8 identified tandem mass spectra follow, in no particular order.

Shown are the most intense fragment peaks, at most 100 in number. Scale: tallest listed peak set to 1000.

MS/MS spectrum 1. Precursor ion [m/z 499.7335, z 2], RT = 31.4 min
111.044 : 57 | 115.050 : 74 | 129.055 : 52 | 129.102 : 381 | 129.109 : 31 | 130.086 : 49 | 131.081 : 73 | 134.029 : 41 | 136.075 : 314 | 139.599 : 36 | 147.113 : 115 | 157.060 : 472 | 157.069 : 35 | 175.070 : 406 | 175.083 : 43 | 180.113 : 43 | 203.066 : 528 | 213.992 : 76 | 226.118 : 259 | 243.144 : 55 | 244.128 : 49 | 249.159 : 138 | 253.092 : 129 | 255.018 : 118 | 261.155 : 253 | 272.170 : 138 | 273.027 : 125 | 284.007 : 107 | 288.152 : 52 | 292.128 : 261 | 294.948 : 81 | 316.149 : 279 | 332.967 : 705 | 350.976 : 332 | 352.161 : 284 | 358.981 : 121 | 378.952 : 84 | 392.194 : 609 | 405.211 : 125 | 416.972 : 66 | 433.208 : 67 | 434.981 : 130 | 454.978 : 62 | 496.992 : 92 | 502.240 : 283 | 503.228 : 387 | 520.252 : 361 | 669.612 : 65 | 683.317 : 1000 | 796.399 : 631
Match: SDLYQMNK
Probability: 99%
Competing matches: none
Peaks accounted for:
mz,ion
147.113,y1
261.155,y2
392.194,y3
520.252,y4
683.317,y5
796.399,y6
203.066,b2
316.149,b3
129.102,y1-H2O
130.086,y1-NH3
243.144,y2-H2O
244.128,y2-NH3
502.240,y4-H2O
503.228,y4-NH3
175.070,a2
288.152,a3
292.128,internal YQ
405.211,internal LYQ
136.075,imm(Y)

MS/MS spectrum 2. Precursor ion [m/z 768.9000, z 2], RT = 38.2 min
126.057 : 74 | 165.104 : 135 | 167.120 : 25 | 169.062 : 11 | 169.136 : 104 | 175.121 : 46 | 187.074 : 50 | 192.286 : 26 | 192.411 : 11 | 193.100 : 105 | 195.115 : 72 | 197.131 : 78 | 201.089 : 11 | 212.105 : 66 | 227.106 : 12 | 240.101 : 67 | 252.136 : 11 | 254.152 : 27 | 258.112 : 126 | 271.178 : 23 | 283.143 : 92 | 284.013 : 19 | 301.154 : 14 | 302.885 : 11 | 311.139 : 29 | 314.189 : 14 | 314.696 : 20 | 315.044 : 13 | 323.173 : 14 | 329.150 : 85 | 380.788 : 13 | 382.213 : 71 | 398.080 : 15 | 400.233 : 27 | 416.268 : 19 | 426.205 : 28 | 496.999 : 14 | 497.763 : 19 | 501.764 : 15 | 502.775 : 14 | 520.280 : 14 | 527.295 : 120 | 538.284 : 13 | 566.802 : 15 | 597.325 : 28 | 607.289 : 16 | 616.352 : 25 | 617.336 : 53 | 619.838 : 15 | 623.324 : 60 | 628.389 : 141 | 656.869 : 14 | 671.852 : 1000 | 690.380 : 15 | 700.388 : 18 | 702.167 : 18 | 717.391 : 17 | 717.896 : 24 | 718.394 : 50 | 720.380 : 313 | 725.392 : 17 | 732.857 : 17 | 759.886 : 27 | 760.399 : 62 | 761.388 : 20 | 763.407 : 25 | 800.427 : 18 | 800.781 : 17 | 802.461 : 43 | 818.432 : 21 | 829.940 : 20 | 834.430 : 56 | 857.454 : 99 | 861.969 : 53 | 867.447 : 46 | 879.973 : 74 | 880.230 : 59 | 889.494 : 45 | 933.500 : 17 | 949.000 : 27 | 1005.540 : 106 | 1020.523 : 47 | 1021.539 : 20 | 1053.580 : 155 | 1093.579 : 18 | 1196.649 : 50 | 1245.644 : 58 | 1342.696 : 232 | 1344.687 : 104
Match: PPPPQSVSMAEQLR
Probability: 99%
Competing matches: none
Peaks accounted for:
mz,ion
175.121,y1
416.268,y3
616.352,y5
834.430,y7
933.500,y8
1020.523,y9
1245.644,y11
623.324,y11^2
1342.696,y12
671.852,y12^2
720.380,y13^2
195.115,b2
271.178,y2-NH3
527.295,y4-H2O
501.764,y9-H2O^2
1344.687,b13-H2O
167.120,a2
760.399,precursor-NH3^2
201.089,internal AE
240.101,internal EQ-H2O
258.112,internal EQ
311.139,internal AEQ-H2O
329.150,internal AEQ

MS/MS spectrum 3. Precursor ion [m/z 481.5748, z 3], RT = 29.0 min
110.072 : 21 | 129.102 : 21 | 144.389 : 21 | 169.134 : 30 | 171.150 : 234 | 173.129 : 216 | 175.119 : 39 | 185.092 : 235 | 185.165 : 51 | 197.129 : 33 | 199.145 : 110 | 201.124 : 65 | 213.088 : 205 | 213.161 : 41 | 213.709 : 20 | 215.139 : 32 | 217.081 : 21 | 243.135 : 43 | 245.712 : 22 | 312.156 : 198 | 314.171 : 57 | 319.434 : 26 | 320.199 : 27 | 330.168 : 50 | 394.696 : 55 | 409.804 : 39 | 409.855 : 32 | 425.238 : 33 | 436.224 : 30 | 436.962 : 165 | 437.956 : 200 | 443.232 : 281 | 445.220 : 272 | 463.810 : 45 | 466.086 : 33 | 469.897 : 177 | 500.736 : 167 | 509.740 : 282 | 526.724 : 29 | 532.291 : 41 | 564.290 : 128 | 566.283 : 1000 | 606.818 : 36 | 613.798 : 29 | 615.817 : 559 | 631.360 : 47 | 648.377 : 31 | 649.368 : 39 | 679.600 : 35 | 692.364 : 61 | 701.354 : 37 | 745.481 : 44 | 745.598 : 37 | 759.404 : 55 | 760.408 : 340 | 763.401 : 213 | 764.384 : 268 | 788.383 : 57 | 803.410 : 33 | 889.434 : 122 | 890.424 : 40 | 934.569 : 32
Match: DPVLETSHQNFR
Probability: 99%
Competing matches: none
Peaks accounted for:
mz,ion
175.119,y1
564.290,y4
701.354,y5
788.383,y6
394.696,y6^2
889.434,y7
445.220,y7^2
509.740,y8^2
566.283,y9^2
615.817,y10^2
443.232,y11^3
213.088,b2
312.156,b3
425.238,b4
500.736,y8-H2O^2
606.818,y10-H2O^2
185.092,a2
169.134,internal PV-CO
185.165,internal VL-CO
197.129,internal PV
213.161,internal VL
215.139,internal LE-CO
243.135,internal LE
110.072,imm(H)

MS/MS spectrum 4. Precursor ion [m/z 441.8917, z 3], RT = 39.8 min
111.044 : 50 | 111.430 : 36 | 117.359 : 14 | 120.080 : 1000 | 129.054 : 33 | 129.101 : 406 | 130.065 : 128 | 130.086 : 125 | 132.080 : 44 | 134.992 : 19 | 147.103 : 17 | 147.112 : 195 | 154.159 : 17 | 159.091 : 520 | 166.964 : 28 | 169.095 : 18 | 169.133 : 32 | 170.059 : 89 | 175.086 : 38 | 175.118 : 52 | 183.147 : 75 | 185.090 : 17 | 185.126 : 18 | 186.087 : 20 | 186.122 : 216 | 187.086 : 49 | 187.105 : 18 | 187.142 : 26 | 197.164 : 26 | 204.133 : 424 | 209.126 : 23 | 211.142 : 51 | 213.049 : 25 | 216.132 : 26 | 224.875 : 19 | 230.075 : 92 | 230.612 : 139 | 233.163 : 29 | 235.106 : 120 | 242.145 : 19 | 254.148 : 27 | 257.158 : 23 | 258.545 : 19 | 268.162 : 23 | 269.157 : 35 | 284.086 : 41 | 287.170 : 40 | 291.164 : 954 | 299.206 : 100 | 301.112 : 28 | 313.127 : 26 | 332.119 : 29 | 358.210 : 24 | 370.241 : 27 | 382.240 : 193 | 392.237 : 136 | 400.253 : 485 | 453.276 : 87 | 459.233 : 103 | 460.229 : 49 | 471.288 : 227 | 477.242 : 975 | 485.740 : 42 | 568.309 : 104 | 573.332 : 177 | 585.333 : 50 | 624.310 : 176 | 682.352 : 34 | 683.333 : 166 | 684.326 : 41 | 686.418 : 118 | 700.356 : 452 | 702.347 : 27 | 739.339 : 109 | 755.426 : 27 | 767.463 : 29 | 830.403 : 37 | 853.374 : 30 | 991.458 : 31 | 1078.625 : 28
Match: KGTLANDFWSGK
Probability: 99%
Competing matches: none
Peaks accounted for:
mz,ion
147.112,y1
204.133,y2
291.164,y3
477.242,y4
624.310,y5
739.339,y6
853.374,y7
186.122,b2
287.170,b3
400.253,b4
471.288,b5
585.333,b6
700.356,b7
129.101,y1-H2O
130.086,y1-NH3
187.105,y2-NH3
459.233,y4-H2O
230.612,y4-NH3^2
169.095,b2-NH3
269.157,b3-H2O
382.240,b4-H2O
453.276,b5-H2O
568.309,b6-NH3
682.352,b7-H2O
683.333,b7-NH3
830.403,b8-NH3
185.126,internal LA
186.087,internal AN
230.075,internal ND
301.112,internal AND
120.080,imm(F)
159.091,imm(W)

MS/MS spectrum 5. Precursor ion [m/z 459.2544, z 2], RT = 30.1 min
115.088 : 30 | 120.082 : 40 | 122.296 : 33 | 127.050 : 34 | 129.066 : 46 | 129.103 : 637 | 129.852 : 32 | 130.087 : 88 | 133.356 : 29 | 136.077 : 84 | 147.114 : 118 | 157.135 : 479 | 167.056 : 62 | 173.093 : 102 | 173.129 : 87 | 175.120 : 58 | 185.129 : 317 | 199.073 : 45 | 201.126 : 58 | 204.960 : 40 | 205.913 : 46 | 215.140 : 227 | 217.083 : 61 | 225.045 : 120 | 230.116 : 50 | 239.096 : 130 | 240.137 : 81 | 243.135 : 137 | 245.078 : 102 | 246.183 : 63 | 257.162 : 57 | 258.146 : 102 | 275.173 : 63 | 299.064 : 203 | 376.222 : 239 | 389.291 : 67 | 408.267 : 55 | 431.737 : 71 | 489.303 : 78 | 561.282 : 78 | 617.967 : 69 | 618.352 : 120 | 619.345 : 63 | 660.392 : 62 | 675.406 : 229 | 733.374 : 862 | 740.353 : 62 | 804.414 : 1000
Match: IADELTQK
Probability: 99%
Competing matches: none
Peaks accounted for:
mz,ion
147.114,y1
275.173,y2
376.222,y3
489.303,y4
618.352,y5
733.374,y6
804.414,y7
185.129,b2
129.103,y1-H2O
130.087,y1-NH3
257.162,y2-H2O
258.146,y2-NH3
157.135,a2
215.140,internal LT
217.083,internal DE-CO
230.116,internal TQ
243.135,internal EL
245.078,internal DE

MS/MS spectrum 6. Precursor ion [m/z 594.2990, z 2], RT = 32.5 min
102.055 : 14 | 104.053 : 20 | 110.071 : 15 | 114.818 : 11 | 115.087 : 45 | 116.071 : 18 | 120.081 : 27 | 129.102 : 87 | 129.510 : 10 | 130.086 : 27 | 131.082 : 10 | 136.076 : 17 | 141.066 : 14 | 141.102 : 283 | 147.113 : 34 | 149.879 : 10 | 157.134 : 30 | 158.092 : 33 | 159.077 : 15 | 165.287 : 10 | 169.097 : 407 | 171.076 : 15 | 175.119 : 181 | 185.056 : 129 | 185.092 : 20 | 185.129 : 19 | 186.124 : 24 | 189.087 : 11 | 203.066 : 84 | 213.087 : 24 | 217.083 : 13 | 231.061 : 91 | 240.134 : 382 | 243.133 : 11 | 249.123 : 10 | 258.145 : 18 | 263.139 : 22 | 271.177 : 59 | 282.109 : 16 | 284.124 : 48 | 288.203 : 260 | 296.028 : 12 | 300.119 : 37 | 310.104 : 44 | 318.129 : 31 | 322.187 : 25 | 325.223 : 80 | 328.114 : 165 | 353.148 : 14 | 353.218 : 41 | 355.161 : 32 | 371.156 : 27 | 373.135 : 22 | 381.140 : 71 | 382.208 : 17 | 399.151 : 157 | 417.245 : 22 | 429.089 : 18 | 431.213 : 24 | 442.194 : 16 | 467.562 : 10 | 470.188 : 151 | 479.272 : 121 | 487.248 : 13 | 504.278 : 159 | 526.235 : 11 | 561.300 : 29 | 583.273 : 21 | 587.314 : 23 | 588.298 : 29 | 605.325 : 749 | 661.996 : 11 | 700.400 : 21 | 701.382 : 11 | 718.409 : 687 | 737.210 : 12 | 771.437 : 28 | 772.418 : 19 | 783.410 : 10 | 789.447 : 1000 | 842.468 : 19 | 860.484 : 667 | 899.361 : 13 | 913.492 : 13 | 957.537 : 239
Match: DDPAAITSEIR
Probability: 99%
Competing matches: none
Peaks accounted for:
mz,ion
175.119,y1
288.203,y2
417.245,y3
504.278,y4
605.325,y5
718.409,y6
789.447,y7
860.484,y8
957.537,y9
479.272,y9^2
231.061,b2
328.114,b3
399.151,b4
470.188,b5
583.273,b6
158.092,y1-NH3
271.177,y2-NH3
487.248,y4-NH3
587.314,y5-H2O
588.298,y5-NH3
700.400,y6-H2O
701.382,y6-NH3
771.437,y7-H2O
772.418,y7-NH3
842.468,y8-H2O
310.104,b3-H2O
381.140,b4-H2O
203.066,a2
300.119,a3
371.156,a4
442.194,a5
141.102,internal PA-CO
157.134,internal AI-CO
169.097,internal PA
171.076,internal TS-H2O
185.092,internal DP-CO
185.129,internal AI
189.087,internal TS
213.087,internal DP
217.083,internal SE
240.134,internal PAA
243.133,internal EI
284.124,internal DPA
318.129,internal TSE
353.218,internal PAAI
355.161,internal DPAA
431.213,internal ITSE
102.055,imm(E)

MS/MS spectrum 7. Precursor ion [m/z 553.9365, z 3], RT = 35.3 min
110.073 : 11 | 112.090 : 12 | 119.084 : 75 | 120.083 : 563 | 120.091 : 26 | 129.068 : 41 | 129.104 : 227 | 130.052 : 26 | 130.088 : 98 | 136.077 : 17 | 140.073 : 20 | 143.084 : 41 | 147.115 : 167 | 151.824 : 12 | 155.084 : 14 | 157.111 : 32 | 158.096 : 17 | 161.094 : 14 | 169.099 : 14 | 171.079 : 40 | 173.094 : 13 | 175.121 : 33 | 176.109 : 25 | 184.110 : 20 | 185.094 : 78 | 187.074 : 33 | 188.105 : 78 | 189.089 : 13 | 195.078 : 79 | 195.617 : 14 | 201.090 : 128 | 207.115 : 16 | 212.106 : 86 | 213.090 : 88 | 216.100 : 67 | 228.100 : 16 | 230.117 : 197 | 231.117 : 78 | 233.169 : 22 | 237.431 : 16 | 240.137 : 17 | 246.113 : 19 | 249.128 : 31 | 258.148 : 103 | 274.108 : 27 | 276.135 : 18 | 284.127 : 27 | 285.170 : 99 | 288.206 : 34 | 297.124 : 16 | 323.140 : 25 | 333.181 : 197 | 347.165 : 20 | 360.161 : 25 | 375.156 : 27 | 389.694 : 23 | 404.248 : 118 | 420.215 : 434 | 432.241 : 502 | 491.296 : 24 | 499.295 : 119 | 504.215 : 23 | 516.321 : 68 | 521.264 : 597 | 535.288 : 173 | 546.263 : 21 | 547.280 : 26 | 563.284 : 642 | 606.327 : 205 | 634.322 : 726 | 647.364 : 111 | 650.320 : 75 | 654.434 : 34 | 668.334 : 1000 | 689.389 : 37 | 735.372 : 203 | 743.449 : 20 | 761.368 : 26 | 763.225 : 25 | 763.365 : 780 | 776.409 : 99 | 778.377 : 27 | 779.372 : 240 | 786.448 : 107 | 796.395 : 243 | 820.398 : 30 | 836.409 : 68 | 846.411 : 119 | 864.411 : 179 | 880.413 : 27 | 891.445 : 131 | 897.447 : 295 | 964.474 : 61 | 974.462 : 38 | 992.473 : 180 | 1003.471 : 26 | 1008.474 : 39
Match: RQFMAETQFTSGEK
Probability: 99%
Competing matches: none
Peaks accounted for:
mz,ion
147.115,y1
333.181,y3
420.215,y4
521.264,y5
668.334,y6
796.395,y7
897.447,y8
285.170,b2
432.241,b3
563.284,b4
634.322,b5
763.365,b6
864.411,b7
992.473,b8
129.104,y1-H2O
130.088,y1-NH3
258.148,y2-H2O
650.320,y6-H2O
778.377,y7-H2O
779.372,y7-NH3
389.694,y7-H2O^2
880.413,y8-NH3
1008.474,y9-H2O
846.411,b7-H2O
974.462,b8-H2O
404.248,a3
535.288,a4
606.327,a5
735.372,a6
964.474,a8
161.094,internal TS-CO
171.079,internal TS-H2O
173.094,internal AE-CO
187.074,internal GE
189.089,internal TS
201.090,internal AE
212.106,internal TQ-H2O
228.100,internal TSG-H2O
230.117,internal TQ
231.117,internal FT-H2O
246.113,internal TSG
249.128,internal FT
274.108,internal SGE
375.156,internal TSGE
112.090,imm(R-NH3)
120.083,imm(F)

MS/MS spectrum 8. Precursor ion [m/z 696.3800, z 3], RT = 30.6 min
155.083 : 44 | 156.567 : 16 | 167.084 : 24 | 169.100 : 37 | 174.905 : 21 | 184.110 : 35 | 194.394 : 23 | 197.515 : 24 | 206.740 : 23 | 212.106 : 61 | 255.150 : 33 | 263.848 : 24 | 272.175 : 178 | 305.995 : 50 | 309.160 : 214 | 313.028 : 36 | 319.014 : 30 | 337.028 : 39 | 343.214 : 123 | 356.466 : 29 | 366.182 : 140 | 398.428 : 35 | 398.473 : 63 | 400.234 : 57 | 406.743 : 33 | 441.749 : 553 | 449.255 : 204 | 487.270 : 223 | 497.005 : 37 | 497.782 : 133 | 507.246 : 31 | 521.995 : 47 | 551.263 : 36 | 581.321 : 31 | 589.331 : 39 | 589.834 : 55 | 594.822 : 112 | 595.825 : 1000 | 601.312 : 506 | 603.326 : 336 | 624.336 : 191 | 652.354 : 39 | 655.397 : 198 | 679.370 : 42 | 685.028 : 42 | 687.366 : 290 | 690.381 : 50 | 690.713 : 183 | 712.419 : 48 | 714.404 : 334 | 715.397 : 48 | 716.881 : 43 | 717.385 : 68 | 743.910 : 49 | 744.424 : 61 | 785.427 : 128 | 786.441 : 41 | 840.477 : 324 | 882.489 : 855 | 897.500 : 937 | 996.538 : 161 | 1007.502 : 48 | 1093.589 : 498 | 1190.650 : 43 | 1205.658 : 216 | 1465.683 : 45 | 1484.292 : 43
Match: KARQ(deam)AVGGAGPPNPAINGSAPR
Probability: 99%
Competing matches: none
Peaks accounted for:
mz,ion
272.175,y2
343.214,y3
487.270,y5
601.312,y6
714.404,y7
785.427,y8
882.489,y9
441.749,y9^2
996.538,y10
1093.589,y11
1190.650,y12
595.825,y12^2
624.336,y13^2
716.881,y16^2
655.397,b6
712.419,b7
840.477,b9
897.500,b10
449.255,b10^2
497.782,b11^2
1205.658,b13
603.326,b13^2
743.910,b16^2
255.150,y2-NH3
679.370,y15-H2O^2
594.822,b13-NH3^2
690.381,precursor-H2O^3
690.713,precursor-NH3^3
155.083,internal GP
169.100,internal PA
184.110,internal PN-CO
212.106,internal PN
309.160,internal PPN
366.182,internal GPPN
717.385,y16^2 isotope

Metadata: Sample source (organism): Homo sapiens. The method of fragmentation was HCD.